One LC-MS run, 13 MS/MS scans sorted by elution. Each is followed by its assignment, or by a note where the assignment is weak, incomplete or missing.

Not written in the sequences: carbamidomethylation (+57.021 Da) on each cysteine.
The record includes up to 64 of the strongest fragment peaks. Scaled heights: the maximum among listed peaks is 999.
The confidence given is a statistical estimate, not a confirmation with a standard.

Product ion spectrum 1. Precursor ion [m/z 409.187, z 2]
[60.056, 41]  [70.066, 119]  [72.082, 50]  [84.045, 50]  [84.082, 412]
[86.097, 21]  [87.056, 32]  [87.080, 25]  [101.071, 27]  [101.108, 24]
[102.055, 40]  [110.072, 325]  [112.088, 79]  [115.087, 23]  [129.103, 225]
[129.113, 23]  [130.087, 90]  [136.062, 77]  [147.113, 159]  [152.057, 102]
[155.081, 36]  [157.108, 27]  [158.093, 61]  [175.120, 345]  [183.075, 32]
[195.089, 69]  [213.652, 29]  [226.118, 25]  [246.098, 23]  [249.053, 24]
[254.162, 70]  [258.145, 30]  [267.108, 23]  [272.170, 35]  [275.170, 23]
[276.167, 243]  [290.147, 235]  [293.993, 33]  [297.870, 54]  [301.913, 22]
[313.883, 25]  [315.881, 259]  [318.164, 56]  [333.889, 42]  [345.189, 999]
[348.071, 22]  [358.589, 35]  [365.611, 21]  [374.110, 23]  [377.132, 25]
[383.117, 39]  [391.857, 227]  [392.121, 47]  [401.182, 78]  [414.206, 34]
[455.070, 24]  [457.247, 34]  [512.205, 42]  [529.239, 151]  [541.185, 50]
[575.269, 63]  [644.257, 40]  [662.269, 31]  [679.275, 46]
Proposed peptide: not identified

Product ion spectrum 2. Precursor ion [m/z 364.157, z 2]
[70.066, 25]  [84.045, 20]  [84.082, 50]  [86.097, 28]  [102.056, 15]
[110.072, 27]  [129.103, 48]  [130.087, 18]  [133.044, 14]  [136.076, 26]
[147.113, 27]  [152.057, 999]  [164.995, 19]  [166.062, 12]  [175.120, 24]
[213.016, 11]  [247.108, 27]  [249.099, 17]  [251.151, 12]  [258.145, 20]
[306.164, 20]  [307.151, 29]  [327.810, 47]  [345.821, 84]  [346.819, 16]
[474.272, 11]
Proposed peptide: unidentified

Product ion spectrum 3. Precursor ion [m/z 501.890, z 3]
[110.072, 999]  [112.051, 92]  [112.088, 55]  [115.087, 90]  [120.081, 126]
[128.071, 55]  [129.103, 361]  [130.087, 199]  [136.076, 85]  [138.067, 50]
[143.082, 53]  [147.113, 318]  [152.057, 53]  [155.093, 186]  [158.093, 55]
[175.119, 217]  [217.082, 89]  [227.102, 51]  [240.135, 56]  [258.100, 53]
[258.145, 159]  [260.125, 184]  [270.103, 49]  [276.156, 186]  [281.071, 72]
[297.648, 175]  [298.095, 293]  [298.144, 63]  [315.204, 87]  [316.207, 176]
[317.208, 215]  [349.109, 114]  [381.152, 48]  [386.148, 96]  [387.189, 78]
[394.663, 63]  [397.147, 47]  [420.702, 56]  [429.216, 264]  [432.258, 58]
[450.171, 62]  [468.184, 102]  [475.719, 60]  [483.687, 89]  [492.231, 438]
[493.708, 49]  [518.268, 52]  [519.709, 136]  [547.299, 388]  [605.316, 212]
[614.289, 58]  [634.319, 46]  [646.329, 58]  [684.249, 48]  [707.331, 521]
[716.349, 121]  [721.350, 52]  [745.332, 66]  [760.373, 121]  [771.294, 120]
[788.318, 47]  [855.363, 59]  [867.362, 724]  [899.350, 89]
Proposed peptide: no confident match

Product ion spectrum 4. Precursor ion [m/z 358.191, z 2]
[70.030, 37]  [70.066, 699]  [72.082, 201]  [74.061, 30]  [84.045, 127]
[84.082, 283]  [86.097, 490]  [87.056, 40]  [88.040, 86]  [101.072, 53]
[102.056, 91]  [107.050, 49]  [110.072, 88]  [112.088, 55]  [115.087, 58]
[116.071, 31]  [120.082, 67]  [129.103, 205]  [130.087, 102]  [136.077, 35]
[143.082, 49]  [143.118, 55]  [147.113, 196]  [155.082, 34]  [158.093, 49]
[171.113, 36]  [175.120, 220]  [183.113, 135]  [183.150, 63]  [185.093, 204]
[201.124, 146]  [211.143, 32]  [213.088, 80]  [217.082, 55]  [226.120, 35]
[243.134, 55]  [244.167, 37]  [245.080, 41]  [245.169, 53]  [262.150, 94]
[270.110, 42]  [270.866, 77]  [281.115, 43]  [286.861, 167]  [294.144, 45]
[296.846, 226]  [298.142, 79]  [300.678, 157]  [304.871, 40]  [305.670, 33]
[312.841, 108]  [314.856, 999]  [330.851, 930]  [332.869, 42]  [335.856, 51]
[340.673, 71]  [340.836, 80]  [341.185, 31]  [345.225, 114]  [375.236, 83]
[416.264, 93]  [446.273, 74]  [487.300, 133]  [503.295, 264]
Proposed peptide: DPGALSR (prob. 90%)
Protein match: Three-prime repair exonuclease 1 (TREX1, Q9NSU2)
Fragment ions:
  70.066 imm(P)
  86.097 imm(L/I)
  503.295 y5
  175.120 y1
  185.093 a2
  300.678 y6^2
  262.150 y2
  88.040 a1
  375.236 y3
  213.088 b2
  446.273 y4
  112.088 imm(R-17)
  158.093 y1-17
  270.110 b3
  226.120 int. PGA

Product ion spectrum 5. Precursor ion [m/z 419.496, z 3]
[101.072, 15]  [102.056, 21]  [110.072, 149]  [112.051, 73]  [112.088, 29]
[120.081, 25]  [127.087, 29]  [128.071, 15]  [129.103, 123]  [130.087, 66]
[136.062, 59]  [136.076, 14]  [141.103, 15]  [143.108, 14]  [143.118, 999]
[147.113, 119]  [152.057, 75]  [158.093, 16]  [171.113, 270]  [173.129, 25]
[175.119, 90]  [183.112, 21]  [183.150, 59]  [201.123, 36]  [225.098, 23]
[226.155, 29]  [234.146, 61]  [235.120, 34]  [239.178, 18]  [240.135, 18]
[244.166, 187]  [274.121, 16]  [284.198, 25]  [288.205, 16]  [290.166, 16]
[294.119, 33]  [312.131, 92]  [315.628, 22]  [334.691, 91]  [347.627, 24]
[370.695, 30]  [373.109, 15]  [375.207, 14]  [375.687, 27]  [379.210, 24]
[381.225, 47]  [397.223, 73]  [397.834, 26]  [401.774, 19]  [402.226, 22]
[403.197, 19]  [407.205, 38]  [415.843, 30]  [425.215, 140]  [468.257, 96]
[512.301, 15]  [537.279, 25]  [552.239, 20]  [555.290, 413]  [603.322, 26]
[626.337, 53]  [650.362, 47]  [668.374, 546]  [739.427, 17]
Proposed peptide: unidentified
Several fragments fit a peptide of similar m/z: GILSSHPK, charge 2, m/z 419.74; its peaks: y1 147.113, b2 171.113, y2 244.166, b3 284.198, y3 381.225, y4 468.257, y5 555.290, y6 668.374

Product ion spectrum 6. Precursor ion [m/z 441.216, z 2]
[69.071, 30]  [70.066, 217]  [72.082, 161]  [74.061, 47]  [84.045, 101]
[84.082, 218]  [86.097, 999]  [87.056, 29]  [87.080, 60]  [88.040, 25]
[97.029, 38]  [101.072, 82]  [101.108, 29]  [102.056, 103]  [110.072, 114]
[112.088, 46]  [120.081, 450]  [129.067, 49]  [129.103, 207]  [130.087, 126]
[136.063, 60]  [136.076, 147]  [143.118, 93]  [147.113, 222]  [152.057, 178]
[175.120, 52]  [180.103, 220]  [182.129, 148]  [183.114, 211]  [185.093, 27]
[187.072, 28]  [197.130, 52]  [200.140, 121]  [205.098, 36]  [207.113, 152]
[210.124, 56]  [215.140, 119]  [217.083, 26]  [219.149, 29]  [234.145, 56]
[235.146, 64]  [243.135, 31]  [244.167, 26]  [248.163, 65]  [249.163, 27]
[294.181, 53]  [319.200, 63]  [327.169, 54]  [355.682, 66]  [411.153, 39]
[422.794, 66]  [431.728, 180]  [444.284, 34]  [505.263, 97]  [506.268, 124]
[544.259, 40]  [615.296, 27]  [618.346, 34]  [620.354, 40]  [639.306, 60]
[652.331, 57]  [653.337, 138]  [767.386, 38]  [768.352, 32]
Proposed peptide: no confident match

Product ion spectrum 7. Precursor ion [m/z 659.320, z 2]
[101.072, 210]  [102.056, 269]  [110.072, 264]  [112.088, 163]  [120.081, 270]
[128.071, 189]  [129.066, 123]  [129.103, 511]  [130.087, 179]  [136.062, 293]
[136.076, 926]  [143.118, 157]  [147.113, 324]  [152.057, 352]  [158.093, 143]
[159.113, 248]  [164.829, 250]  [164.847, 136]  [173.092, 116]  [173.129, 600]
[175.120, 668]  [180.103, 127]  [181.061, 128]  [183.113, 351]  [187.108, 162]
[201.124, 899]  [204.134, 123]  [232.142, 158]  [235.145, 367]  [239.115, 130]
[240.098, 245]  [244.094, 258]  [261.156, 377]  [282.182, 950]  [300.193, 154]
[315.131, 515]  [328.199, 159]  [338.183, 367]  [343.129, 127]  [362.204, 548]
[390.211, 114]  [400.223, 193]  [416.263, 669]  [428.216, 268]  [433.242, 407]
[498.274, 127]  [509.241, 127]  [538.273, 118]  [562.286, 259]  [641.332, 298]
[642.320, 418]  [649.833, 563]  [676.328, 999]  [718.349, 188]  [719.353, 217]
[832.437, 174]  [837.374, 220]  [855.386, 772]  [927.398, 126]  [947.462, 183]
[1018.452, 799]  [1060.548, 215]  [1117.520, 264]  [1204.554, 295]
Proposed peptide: QLEGVDTQGTNR (prob. 50%)
Fragment ions:
  175.120 y1
  642.320 b6
  102.056 imm(E)
  428.216 b4
  101.072 a1
  400.223 a4
  947.462 y9
  112.088 imm(R-17)
  158.093 y1-17
  390.211 y3

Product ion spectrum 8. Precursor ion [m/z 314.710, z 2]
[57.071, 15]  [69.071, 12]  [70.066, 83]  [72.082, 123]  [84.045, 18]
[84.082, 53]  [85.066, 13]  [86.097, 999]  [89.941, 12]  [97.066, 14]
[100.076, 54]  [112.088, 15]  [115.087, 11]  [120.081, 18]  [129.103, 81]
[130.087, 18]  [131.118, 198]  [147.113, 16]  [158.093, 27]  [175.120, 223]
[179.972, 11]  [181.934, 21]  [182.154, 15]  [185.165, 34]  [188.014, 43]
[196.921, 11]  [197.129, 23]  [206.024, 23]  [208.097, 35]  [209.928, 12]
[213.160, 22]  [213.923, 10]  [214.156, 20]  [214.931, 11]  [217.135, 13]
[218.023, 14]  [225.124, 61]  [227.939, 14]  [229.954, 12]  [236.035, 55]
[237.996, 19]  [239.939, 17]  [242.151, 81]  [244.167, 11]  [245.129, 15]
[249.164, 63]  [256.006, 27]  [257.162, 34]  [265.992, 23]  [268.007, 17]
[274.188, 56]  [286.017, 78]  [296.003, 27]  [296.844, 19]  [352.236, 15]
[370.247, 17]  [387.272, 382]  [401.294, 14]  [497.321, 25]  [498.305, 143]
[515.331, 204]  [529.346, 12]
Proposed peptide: unknown

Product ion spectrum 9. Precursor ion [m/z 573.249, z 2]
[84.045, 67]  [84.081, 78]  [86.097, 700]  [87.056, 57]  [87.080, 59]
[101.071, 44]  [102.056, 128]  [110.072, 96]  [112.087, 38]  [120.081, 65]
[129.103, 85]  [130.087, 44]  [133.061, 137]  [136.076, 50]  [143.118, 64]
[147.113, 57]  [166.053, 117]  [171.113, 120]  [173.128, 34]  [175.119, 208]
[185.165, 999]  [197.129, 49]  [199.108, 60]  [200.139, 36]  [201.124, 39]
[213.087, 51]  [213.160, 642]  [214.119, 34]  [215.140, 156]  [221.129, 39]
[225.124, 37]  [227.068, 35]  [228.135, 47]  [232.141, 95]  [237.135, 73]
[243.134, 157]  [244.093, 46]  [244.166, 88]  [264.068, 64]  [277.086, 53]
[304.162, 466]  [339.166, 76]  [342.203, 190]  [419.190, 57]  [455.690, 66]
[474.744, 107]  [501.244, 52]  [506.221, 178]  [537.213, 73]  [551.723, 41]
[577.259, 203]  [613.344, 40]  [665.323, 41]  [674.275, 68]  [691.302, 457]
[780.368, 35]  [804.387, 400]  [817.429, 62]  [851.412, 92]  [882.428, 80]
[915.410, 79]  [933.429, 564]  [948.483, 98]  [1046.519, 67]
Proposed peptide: unknown

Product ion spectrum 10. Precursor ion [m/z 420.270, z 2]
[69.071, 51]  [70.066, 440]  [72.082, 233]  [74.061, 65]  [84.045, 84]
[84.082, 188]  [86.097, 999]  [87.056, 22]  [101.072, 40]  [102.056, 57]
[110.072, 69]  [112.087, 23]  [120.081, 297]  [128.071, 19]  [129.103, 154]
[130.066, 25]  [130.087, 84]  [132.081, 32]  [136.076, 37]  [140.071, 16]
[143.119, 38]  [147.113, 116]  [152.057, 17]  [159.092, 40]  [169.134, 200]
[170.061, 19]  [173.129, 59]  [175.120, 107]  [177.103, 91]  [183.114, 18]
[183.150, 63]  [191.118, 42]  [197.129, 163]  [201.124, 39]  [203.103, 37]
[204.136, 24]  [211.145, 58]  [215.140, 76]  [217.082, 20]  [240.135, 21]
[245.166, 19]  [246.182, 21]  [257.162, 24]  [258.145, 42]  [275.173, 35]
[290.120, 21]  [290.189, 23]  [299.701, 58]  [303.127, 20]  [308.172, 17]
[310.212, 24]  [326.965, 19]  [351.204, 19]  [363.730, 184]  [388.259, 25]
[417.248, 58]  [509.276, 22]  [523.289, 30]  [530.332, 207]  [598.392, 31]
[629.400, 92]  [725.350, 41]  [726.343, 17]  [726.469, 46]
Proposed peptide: IPVIIER (prob. 70%)
Fragment ions:
  86.097 imm(L/I)
  70.066 imm(P)
  72.082 imm(V)
  530.332 y4
  169.134 int. PV-28
  363.730 y6^2
  197.129 int. PV
  175.120 y1
  629.400 y5
  84.045 imm(E-18)
  183.150 a2
  211.145 b2
  417.248 y3
  102.056 imm(E)
  310.212 b3
  112.087 imm(R-17)

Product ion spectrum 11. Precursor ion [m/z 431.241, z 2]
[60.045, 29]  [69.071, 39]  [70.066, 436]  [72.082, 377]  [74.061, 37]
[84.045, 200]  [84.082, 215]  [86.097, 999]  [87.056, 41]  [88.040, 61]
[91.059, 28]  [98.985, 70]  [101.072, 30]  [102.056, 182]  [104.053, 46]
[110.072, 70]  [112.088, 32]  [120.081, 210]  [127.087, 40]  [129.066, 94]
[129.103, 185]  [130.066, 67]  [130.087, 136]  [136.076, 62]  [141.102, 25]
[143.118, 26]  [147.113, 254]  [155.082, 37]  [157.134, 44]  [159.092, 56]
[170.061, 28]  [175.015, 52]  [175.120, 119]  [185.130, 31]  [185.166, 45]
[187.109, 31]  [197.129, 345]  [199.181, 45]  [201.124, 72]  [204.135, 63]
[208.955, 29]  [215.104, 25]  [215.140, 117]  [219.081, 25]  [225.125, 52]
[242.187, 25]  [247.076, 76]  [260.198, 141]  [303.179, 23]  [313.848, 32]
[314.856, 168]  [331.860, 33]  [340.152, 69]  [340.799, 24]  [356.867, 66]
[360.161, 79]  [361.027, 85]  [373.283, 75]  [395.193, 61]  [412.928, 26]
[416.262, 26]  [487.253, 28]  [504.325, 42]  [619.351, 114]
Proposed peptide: EIDMLLK (prob. 90%)
Protein match: Programmed cell death protein 4 (PDCD4, Q53EL6)
Fragment ions:
  86.097 imm(L/I)
  147.113 y1
  84.082 imm(K-17)
  84.045 imm(E-18)
  129.103 y1-18
  102.056 a1
  260.198 y2
  130.087 y1-17
  215.140 a2
  619.351 y5
  360.161 int. IDM
  373.283 y3
  340.152 b3-18
  88.040 imm(D)
  225.125 b2-18
  104.053 imm(M)
  504.325 y4
  242.187 y2-18

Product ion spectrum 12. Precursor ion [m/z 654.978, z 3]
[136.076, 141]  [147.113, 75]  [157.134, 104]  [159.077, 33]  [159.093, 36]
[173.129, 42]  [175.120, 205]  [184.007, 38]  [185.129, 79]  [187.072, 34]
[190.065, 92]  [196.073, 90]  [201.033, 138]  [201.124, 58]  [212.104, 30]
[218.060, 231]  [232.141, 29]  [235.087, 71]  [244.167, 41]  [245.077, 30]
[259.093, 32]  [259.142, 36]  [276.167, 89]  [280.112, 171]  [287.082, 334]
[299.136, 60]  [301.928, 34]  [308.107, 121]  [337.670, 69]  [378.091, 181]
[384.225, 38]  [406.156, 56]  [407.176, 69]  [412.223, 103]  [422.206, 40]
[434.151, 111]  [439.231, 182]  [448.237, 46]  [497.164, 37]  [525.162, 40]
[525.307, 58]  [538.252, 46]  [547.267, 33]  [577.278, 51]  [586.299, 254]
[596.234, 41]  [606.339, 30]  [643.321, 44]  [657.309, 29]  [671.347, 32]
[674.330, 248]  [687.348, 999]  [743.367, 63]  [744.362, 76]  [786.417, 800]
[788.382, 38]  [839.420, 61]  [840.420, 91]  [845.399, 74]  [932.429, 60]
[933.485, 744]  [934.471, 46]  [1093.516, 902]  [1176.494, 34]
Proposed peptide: none found
Several fragments fit a peptide of similar m/z: GCCFVTFYTR, charge 2, m/z 655.79; its peaks: y1 175.120, b2 218.060, y2 276.167, b3 378.091, y3 439.231, b4 525.162, y4 586.299, y5 687.348, y6 786.417, y7 933.485, y8 1093.516

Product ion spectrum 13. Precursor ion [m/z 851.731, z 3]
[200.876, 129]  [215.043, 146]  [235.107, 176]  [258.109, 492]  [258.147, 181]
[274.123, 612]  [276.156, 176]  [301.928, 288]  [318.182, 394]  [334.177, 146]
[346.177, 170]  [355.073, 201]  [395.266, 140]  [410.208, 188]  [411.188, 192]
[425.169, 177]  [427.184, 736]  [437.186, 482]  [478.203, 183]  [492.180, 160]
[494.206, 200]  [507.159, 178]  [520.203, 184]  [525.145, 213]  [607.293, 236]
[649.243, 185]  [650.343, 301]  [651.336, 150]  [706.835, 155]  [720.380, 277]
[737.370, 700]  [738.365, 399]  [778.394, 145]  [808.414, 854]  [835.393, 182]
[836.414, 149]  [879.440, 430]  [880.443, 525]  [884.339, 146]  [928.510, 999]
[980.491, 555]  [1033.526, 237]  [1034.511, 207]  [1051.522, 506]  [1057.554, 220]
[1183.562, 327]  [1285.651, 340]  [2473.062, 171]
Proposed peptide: unknown

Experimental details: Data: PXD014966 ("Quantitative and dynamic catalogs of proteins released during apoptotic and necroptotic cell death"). The material is from Homo sapiens. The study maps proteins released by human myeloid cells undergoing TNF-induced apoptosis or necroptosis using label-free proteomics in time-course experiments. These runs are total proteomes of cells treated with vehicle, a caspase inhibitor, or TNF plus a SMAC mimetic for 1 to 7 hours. Sample details: time: 3 h; method: label-free. The proteins were cleaved with trypsin. MS2 fragmentation method: HCD.